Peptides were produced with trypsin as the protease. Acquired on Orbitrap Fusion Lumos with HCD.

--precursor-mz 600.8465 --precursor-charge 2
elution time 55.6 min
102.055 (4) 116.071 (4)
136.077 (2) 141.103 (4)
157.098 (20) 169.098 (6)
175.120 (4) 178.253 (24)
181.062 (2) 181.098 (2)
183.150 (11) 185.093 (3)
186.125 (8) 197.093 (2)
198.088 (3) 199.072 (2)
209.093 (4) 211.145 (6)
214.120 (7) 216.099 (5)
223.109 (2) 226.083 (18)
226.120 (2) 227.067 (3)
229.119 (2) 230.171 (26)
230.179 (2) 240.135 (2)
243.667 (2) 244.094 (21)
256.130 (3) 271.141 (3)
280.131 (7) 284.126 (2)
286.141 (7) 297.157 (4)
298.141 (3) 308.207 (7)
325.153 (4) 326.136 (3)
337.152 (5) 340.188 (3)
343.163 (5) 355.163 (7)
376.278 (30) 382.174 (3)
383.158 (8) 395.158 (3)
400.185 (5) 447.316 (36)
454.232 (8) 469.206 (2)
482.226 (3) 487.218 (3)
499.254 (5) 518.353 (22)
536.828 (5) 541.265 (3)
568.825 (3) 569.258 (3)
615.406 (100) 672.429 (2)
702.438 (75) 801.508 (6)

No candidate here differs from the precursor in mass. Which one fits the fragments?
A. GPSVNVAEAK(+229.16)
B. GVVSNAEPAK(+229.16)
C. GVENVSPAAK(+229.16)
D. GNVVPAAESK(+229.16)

Answer: C
b and y ions matched in the spectrum: 2 for A, 3 for B, 10 for C and 2 for D.

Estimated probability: 99%
Peak annotations: {"102.055": "imm. E", "141.103": "int(PA-CO)", "157.098": "b2", "169.098": "int(PA)", "185.093": "int(SP)", "186.125": "int(NV-CO)", "214.120": "int(NV)", "216.099": "int(EN-CO)", "226.083": "int(EN-H2O)", "229.119": "int(VE)", "230.171": "whole tag", "240.135": "int(PAA)", "244.094": "int(EN)", "256.130": "int(SPA)", "286.141": "b3", "325.153": "int(VEN-H2O)", "343.163": "int(VEN)", "376.278": "y1", "382.174": "b4-H2O", "383.158": "b4-NH3", "400.185": "b4", "447.316": "y2", "482.226": "b5-NH3", "499.254": "b5", "518.353": "y3", "569.258": "b6-NH3", "615.406": "y4", "702.438": "y5", "801.508": "y6"}